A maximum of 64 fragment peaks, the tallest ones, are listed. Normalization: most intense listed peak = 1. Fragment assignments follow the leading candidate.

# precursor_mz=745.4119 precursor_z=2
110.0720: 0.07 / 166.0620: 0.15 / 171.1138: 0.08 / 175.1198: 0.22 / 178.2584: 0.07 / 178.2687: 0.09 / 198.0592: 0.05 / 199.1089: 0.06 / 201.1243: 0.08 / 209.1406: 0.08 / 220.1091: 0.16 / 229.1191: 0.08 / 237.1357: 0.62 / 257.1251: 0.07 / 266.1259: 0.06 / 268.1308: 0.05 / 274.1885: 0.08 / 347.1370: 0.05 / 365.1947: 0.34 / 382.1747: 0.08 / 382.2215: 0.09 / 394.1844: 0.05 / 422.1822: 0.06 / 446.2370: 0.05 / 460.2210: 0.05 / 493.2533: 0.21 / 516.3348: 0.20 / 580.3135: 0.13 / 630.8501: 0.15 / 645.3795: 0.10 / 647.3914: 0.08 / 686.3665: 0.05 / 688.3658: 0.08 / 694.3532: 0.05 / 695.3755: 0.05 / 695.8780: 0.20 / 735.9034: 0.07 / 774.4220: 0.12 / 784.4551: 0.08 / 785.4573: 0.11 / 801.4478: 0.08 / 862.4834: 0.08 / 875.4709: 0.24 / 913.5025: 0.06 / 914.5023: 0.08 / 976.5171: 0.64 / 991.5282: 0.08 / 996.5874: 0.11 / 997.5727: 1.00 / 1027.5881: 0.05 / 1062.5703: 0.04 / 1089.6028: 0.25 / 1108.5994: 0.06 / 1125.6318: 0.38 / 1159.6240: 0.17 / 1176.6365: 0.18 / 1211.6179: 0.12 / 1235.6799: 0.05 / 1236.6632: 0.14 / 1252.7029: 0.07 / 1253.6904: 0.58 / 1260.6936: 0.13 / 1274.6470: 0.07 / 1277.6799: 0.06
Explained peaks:
y1 +R 175.1198
y4 +AAE 446.2370
y6 +IQ(+0.98) 688.3658
y7 +L 801.4478
y9 +PV 997.5727
y10 +Q 1125.6318
y11 +Q 1253.6904
y12^2+ +H 695.8780
b2 +VH 237.1357
b3 +Q 365.1947
b4 +Q 493.2533
y10-17 1108.5994
y11-18 1235.6799
y11-17 1236.6632
b7-18 784.4551
a2 209.1406
internal-QQ 257.1251
internal-HQ 266.1259
internal-HQQ 394.1844
immonium H 110.0720
Match: VHQQPVLIQ(+0.98)AAER (prob. 98%)
Mods: deamidation on Q9 | Formula: C65H108N20O20 | Calculated mass: 1488.8049 Da | Mass error: +2.9 ppm | Matched intensity: 48% | Cleavages seen: 8 of 12 | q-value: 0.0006 | Protein's organism: Rhizobium etli | Observed mass: 1488.809 Da

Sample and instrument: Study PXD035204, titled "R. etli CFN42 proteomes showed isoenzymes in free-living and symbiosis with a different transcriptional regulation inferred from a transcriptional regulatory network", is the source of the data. The specimen is from Rhizobium etli CFN 42. The sample was digested using trypsin. The instrument in this experiment was LTQ; ions were fragmented by HCD.